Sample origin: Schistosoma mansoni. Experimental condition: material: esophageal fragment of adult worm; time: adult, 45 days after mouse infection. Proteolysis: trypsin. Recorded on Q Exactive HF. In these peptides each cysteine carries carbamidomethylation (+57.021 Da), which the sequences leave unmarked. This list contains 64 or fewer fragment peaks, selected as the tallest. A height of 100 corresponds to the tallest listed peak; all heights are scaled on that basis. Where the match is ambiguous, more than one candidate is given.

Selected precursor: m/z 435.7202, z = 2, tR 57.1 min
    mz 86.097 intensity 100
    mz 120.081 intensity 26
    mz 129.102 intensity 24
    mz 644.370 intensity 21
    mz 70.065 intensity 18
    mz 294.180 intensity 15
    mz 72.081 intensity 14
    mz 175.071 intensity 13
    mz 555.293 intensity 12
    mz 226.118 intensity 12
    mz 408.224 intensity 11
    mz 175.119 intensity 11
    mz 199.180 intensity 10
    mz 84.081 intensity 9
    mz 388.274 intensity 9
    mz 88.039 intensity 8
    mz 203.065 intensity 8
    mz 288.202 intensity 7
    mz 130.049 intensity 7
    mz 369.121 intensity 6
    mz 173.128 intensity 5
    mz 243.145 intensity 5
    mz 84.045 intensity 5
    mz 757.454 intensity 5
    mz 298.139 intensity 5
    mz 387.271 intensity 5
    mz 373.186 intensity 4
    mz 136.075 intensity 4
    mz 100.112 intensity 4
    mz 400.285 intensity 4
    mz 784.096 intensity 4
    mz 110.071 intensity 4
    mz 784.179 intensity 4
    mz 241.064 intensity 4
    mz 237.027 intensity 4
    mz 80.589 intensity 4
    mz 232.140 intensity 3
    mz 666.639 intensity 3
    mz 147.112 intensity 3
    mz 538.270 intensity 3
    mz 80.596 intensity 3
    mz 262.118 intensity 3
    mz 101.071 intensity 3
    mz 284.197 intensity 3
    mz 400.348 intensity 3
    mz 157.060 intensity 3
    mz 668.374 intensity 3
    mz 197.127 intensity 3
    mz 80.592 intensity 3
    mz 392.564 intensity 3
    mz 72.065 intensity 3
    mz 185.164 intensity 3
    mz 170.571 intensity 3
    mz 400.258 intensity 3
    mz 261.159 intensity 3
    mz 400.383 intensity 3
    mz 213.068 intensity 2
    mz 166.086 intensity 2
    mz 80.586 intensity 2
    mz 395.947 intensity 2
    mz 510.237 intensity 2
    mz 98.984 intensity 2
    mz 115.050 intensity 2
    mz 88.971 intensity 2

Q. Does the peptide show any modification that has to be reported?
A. No modifications to list.

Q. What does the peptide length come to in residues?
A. The peptide is 7 residues long.

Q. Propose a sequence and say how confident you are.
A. DSLFNKF
Match confidence: confident

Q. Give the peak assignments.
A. 166.086 = y1 | 294.180 = y2 | 408.224 = y3 | 555.293 = y4 | 668.374 = y5 | 203.065 = b2 | 298.139 = b3-H2O | 88.039 = a1 | 175.071 = a2 | 243.145 = internal NK | 261.159 = internal LF | 262.118 = internal FN | 84.081 = Imm-K-NH3 | 86.097 = Imm-L/I | 120.081 = Imm-F